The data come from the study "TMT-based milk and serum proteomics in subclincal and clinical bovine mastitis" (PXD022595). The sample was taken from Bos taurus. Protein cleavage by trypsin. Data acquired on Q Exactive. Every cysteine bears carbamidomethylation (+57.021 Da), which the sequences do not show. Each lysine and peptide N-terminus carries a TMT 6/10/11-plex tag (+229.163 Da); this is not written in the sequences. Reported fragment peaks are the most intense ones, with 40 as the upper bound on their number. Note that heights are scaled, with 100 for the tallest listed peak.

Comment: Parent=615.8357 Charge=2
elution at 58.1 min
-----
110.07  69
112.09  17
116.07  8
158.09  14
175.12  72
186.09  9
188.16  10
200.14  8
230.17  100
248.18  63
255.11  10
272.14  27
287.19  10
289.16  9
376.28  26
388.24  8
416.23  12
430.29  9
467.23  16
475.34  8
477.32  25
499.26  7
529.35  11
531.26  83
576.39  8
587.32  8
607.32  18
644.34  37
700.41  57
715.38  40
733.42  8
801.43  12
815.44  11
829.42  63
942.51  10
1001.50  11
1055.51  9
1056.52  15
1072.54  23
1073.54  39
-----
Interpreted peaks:
112.09 imm(R-NH3)
158.09 y1-NH3
175.12 y1
186.09 AN internal
230.17 tag ion
272.14 y2-NH3
287.19 b1
289.16 y2
388.24 a2
416.23 b2
531.26 b3
587.32 y5
607.32 precursor-NH3++
644.34 b4
700.41 y6
715.38 b5
801.43 a6
815.44 y7
829.42 b6
942.51 b7
Proposed peptide: GEDLANINR
Est. probability: 99%
Lower-ranked matches: -
Chemical formula: C48[13C]4H88N15[15N]O18; Monoisotopic mass: 1229.6567 Da; Mass error: +0.1 ppm; Cleavages seen: 8 of 8; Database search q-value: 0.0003; Organism: Bos taurus; Order not fixed by the main ion series: none